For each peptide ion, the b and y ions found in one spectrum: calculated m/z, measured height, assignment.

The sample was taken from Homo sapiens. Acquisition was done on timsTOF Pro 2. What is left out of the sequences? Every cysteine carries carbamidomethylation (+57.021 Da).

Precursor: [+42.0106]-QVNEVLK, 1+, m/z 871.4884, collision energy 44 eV
260.197 : 41 "y2"
270.145 : 37 "b2"
359.265 : 8 "y3"
384.188 : 40 "b3"
488.308 : 41 "y4"
513.230 : 100 "b4"
612.299 : 59 "b5"
725.383 : 50 "b6"

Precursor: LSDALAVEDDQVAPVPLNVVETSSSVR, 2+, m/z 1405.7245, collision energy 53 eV
387.187 : 68 "b4"
448.251 : 59 "y4"
535.283 : 72 "y5"
571.309 : 12 "b6"
636.331 : 11 "y6"
670.377 : 23 "b7"
765.374 : 50 "y7"
799.420 : 61 "b8"
864.442 : 43 "y8"
914.447 : 100 "b9"
1077.553 : 72 "y10"
1157.532 : 11 "b11"
1256.600 : 24 "b12"
1287.690 : 45 "y12"
1327.638 : 58 "b13"
1483.812 : 30 "y14"
1523.759 : 11 "b15"
1554.849 : 14 "y15"

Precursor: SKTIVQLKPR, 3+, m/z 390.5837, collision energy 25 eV
370.742 : 100 "y6++"
400.267 : 79 "y3"
513.351 : 60 "y4"
641.409 : 80 "y5"
740.478 : 35 "y6"
853.562 : 10 "y7"

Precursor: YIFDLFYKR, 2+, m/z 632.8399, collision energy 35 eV
277.155 : 100 "b2"
303.214 : 46 "y2"
613.346 : 13 "y4"
841.457 : 81 "y6"
988.525 : 90 "y7"

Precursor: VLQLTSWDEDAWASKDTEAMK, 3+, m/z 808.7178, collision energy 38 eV
213.160 : 51 "b2"
341.218 : 100 "b3"
555.350 : 26 "b5"
619.298 : 64 "y11++"
891.886 : 54 "y15++"
935.402 : 98 "y16++"
980.472 : 25 "y9"
985.925 : 11 "y17++"
1042.468 : 49 "y18++"
1106.497 : 34 "y19++"
1163.039 : 32 "y20++"
1166.551 : 76 "y10"
1481.658 : 13 "y13"

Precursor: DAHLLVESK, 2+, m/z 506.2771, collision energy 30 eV
234.145 : 64 "y2"
324.130 : 100 "b3"
363.187 : 27 "y3"
437.214 : 40 "b4"
462.256 : 65 "y4"
550.298 : 74 "b5"
575.340 : 41 "y5"
649.367 : 26 "b6"
688.424 : 73 "y6"
778.409 : 23 "b7"
825.483 : 16 "y7"
865.441 : 28 "b8"

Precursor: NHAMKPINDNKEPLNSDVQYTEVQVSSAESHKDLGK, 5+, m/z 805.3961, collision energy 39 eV
317.218 : 17 "y3"
323.146 : 14 "b3"
432.245 : 38 "y4"
454.187 : 81 "b4"
511.248 : 43 "b9++"
536.275 : 59 "y10++"
560.340 : 29 "y5"
579.791 : 35 "y11++"
582.282 : 61 "b5"
679.334 : 30 "b6"
693.355 : 100 "y13++"
697.399 : 39 "y6"
784.431 : 17 "y7"
1009.492 : 36 "b18++"
1158.575 : 58 "y11"
1385.702 : 16 "y13"
1484.770 : 93 "y14"

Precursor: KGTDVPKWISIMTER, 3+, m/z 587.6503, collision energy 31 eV
304.162 : 12 "y2"
402.198 : 17 "b4"
405.209 : 42 "y3"
425.229 : 26 "y7++"
456.751 : 27 "b8++"
501.267 : 21 "b5"
513.293 : 22 "b9++"
536.250 : 42 "y4"
556.809 : 44 "b10++"
582.316 : 23 "y9++"
598.320 : 10 "b6"
630.842 : 24 "y10++"
649.334 : 30 "y5"
680.376 : 12 "y11++"
726.414 : 20 "b7"
736.366 : 100 "y6"
816.924 : 5 "y14++"
849.450 : 26 "y7"
912.494 : 12 "b8"
1025.578 : 10 "b9"
1035.529 : 26 "y8"
1163.624 : 5 "y9"
1260.677 : 5 "y10"

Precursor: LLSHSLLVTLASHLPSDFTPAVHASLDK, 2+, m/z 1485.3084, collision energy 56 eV
863.535 : 20 "b8"
964.583 : 100 "b9"
1185.626 : 44 "y11"
1484.738 : 36 "y14"
1485.879 : 47 "b14"
1597.822 : 58 "y15"

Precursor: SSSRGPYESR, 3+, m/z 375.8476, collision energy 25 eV
262.151 : 43 "y2"
391.194 : 39 "y3"
418.204 : 12 "b4"
432.720 : 11 "y7++"
475.226 : 17 "b5"
476.236 : 52 "y8++"
519.752 : 100 "y9++"
554.257 : 14 "y4"
572.279 : 18 "b6"
651.310 : 28 "y5"
708.331 : 56 "y6"
735.342 : 25 "b7"

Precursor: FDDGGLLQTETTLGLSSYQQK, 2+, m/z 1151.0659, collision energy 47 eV
605.257 : 38 "b6"
653.325 : 33 "y5"
718.341 : 64 "b7"
740.357 : 38 "y6"
846.399 : 28 "b8"
853.441 : 24 "y7"
910.463 : 26 "y8"
1023.547 : 71 "y9"
1076.490 : 12 "b10"
1177.537 : 100 "b11"
1391.669 : 52 "b13"
1455.733 : 33 "y13"
1696.875 : 31 "y15"

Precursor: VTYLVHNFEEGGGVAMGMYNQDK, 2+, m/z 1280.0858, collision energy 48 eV
576.339 : 96 "b5"
667.305 : 36 "y5"
974.509 : 100 "b8"
1057.444 : 93 "y9"
1502.727 : 89 "b14"

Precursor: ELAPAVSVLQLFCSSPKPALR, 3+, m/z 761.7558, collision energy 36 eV
456.293 : 67 "y4"
482.261 : 70 "b5"
508.271 : 41 "y9++"
581.805 : 13 "y10++"
584.388 : 57 "y5"
638.348 : 53 "y11++"
681.441 : 75 "y6"
702.377 : 100 "y12++"
758.919 : 67 "y13++"
768.473 : 28 "y7"
851.969 : 76 "y15++"
855.505 : 45 "y8"
901.503 : 71 "y16++"
937.022 : 16 "y17++"
985.548 : 82 "y18++"
1015.535 : 13 "y9"
1021.067 : 30 "y19++"
1121.656 : 68 "b11"
1162.604 : 74 "y10"
1275.688 : 42 "y11"
1403.746 : 13 "y12"

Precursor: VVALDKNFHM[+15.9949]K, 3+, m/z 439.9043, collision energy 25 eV
410.710 : 12 "y6++"
431.207 : 67 "y3"
468.224 : 40 "y7++"
524.766 : 100 "y8++"
560.284 : 29 "y9++"
578.276 : 75 "y4"
586.300 : 18 "b10++"
692.318 : 58 "y5"
820.413 : 28 "y6"
935.440 : 12 "y7"